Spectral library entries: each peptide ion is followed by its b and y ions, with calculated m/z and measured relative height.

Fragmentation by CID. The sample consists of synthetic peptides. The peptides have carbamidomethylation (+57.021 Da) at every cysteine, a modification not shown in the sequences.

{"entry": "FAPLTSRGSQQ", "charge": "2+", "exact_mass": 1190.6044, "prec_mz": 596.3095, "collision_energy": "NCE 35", "MZ": [429.250, 487.257, 523.275, 530.297, 575.290, 662.322, 763.369, 773.430, 876.453, 917.484, 973.506, 1045.542], "abundance": [1, 100, 3, 2, 2, 4, 6, 3, 1, 2, 5, 5], "label": ["b4", "y9 2+", "b10 2+", "b5", "y5", "y6", "y7", "b7", "y8", "b9", "y9", "b10"]}

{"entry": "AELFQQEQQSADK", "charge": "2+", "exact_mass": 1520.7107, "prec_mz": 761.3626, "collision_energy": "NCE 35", "MZ": [262.140, 314.171, 333.177, 420.209, 461.239, 531.247, 548.267, 589.298, 604.781, 661.323, 676.326, 717.357, 725.844, 805.369, 846.399, 933.427, 974.458, 1061.486, 1102.516, 1189.548, 1208.554, 1260.585, 1321.638, 1375.612], "abundance": [11, 19, 13, 42, 17, 16, 28, 21, 28, 100, 33, 25, 8, 54, 19, 73, 22, 70, 33, 13, 37, 12, 8, 17], "label": ["y2", "b3", "y3", "y4", "b4", "y9 2+", "y5", "b5", "y10 2+", "y11 2+", "y6", "b6", "y12 2+", "y7", "b7", "y8", "b8", "y9", "b9", "b10", "y10", "b11", "y11", "b12"]}

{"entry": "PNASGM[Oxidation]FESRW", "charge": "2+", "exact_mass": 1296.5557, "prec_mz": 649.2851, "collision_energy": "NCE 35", "MZ": [205.097, 212.103, 283.140, 361.198, 362.674, 370.172, 427.194, 448.230, 464.703, 508.219, 543.737, 547.240, 574.229, 577.273, 600.759, 721.297, 724.341, 850.340, 871.377, 928.398, 937.372, 1015.430, 1086.467, 1093.473, 1200.510], "abundance": [3, 36, 33, 12, 2, 12, 4, 81, 4, 4, 3, 100, 11, 35, 9, 6, 61, 25, 18, 68, 3, 74, 81, 3, 22], "label": ["y1", "b2", "b3", "y2", "y5 2+", "b4", "b5", "y3", "y7 2+", "y8 2+", "y9 2+", "b10 2+", "b6", "y4", "y10 2+", "b7", "y5", "b8", "y6", "y7", "b9", "y8", "y9", "b10", "y10"]}

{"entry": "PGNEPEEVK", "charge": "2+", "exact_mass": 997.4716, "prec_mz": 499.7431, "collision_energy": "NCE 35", "MZ": [147.113, 155.081, 246.181, 269.124, 301.163, 375.224, 398.167, 601.319, 624.262, 730.362, 753.305, 844.405, 852.373, 901.426], "abundance": [5, 6, 36, 15, 3, 7, 49, 100, 8, 11, 42, 32, 16, 37], "label": ["y1", "b2", "y2", "b3", "y5 2+", "y3", "b4", "y5", "b6", "y6", "b7", "y7", "b8", "y8"]}

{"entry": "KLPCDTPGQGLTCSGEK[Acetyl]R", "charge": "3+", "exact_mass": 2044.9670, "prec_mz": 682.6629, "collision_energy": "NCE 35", "MZ": [237.637, 242.186, 266.148, 307.652, 339.239, 345.224, 358.176, 389.679, 406.702, 435.213, 440.203, 474.267, 496.745, 499.270, 525.256, 527.753, 531.289, 584.295, 589.285, 614.297, 618.321, 634.819, 666.322, 714.834, 715.344, 716.846, 758.350, 774.360, 778.351, 786.861, 812.397, 851.382, 854.375, 869.419, 879.399, 902.901, 936.435, 959.443, 992.483, 997.477, 1049.504, 1054.499, 1167.583, 1177.563, 1234.584, 1268.630], "abundance": [3, 14, 2, 2, 5, 17, 6, 21, 8, 10, 32, 21, 16, 15, 19, 19, 49, 99, 28, 13, 95, 71, 56, 33, 43, 18, 38, 14, 73, 19, 2, 26, 13, 11, 100, 52, 31, 11, 6, 17, 17, 13, 19, 3, 1, 5], "label": ["y3 2+", "b2", "y4 2+", "b5 2+", "b3", "y2", "b6 2+", "y6 2+", "b7 2+", "b8 2+", "y7 2+", "y3", "y8 2+", "b4", "y9 2+", "b10 2+", "y4", "b11 2+", "y10 2+", "b5", "y5", "b12 2+", "y12 2+", "b13 2+", "b6", "y13 2+", "b14 2+", "y14 2+", "y6", "b15 2+", "b7", "b16 2+", "y15 2+", "b8", "y7", "y16 2+", "b17 2+", "y17 2+", "y8", "b9", "y9", "b10", "b11", "y10", "y11", "b12"]}